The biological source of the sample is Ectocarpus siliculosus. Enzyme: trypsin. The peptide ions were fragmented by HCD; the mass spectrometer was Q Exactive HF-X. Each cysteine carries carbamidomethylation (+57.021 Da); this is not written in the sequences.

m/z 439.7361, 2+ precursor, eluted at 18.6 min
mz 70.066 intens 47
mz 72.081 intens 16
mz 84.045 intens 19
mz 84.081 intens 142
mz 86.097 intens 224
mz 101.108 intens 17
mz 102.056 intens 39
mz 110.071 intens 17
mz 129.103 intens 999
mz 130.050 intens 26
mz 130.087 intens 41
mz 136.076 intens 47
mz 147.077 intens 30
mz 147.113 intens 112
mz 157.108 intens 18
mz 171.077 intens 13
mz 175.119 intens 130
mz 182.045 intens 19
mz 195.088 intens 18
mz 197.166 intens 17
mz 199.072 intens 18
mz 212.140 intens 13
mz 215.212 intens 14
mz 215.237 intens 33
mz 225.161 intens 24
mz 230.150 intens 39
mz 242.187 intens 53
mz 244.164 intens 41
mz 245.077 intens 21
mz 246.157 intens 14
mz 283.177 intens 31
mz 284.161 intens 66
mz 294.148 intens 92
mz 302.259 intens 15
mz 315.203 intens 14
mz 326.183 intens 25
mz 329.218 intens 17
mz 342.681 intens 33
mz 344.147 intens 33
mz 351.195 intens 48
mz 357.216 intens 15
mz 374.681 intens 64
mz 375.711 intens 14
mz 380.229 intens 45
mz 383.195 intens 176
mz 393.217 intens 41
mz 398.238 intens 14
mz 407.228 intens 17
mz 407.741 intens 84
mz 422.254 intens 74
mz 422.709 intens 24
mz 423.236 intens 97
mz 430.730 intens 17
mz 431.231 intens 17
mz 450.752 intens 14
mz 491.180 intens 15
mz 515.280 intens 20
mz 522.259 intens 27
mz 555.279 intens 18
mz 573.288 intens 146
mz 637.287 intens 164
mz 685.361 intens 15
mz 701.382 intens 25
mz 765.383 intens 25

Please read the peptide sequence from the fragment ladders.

Neutral precursor mass: 877.458 Da, from m/z 439.7361 at charge 2+.

y ions in order from the C-terminus, measured from water plus a proton (19.018):
y1 147.113: +128.095 = K
y2 294.148: +147.035 = M(+15.99)
y3 393.217: +99.069 = V
y4 522.259: +129.042 = E
y5 637.287: +115.028 = D
y6 765.383: +128.096 = K
Mass difference, last y ion to MH+: 113.08 = L/I

Series: b; read from: N-terminus; start: a proton (1.007):
b2 242.187: +241.180 = a gap that could be K + L/I
b3 357.216: +115.029 = D

Match = LKDEVM[+15.9949]K, mass (calc.) = 877.458 Da. The ladders do not distinguish L from I.

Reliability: confident
Peak labels: [(147.11, "y1"), (294.15, "y2"), (393.22, "y3"), (522.26, "y4"), (637.29, "y5"), (765.38, "y6"), (383.20, "y6++"), (242.19, "b2"), (357.22, "b3"), (129.10, "y1-H2O"), (130.09, "y1-NH3"), (230.15, "y2-CH4SO"), (573.29, "y5-CH4SO"), (701.38, "y6-CH4SO"), (351.20, "y6-CH4SO++"), (374.68, "y6-NH3++"), (225.16, "b2-NH3"), (284.16, "b5-H2O++"), (329.22, "a3"), (430.73, "prec-H2O++"), (344.15, "internal-DEV"), (491.18, "internal-DEVM[+15.9949]"), (72.08, "imm(V)"), (84.05, "imm(E-H2O)"), (84.08, "imm(K-NH3)"), (86.10, "imm(L/I)"), (101.11, "imm(K)"), (102.06, "imm(E)"), (431.23, "prec-H2O++ M+1")]